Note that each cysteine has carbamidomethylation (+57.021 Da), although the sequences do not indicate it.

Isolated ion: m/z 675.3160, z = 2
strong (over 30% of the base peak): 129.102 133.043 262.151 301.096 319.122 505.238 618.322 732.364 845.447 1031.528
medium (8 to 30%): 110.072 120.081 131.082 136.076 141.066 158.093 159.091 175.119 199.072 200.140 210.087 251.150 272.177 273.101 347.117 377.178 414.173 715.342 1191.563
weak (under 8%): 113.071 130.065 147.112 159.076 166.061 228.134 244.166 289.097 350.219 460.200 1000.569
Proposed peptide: GTCWLNIQDSR
Estimated confidence: 0.99
PTMs: only the fixed ones
Calculated monoisotopic mass: 1348.6194 Da
Precursor mass error: -1.4 ppm
Backbone bonds with an ion: 9 of 10
Source protein: Fibrillin-2 (FBN2, P35556)
Precursor neutral mass: 1348.617 Da
Order taken from the database: G1-T2
Peak annotations:
m/z 732.36: y6
m/z 845.45: y7
m/z 262.15: y2
m/z 133.04: immonium C(cam)
m/z 1031.53: y8
m/z 301.10: b3-H2O
m/z 505.24: y4
m/z 319.12: internal-CW-CO
m/z 618.32: y5
m/z 159.09: immonium W
m/z 347.12: internal-CW
m/z 377.18: y3
m/z 158.09: y1-NH3
m/z 175.12: y1
m/z 715.34: y6-NH3
m/z 1191.56: y9
m/z 131.08: a2
m/z 200.14: internal-LN-CO
m/z 141.07: b2-H2O
m/z 460.20: internal-CWL
m/z 228.13: internal-LN
m/z 159.08: b2

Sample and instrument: The biological source of the sample is Homo sapiens. The study asks which proteins glioblastoma cells secrete under hypoxia in a PERK-dependent way. Conditioned serum-free media from LN308 cells were collected after 72 h under hypoxia or normoxia, with or without the PERK inhibitor GSK2606414, and analysed by label-free shotgun proteomics. Experimental condition: strain: LN308 glioblastoma cell line; material: conditioned medium (secretome); medium: serum-free DMEM; extract: ethanol-precipitated proteins, tryptic digest. The proteins had been digested by trypsin. Run on Q Exactive, fragmented with HCD.